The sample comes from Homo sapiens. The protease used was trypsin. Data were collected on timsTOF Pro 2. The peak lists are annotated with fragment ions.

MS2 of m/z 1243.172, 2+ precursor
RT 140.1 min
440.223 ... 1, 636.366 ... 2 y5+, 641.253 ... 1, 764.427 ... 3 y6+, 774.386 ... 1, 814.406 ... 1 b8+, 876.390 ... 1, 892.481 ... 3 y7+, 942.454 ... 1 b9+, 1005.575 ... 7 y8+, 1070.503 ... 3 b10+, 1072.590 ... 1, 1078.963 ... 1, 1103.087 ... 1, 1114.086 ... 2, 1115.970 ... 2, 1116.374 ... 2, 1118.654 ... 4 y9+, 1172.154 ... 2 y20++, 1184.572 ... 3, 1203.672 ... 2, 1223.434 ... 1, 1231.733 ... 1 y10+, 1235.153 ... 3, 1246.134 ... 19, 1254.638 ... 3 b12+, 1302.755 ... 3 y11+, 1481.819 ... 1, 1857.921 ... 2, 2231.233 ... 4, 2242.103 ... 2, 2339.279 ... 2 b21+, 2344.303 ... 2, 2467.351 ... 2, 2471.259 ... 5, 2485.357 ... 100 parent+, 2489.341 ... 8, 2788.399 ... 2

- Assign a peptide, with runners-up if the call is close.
  AALSSQQQQQLALLLQQFQTLK - 90%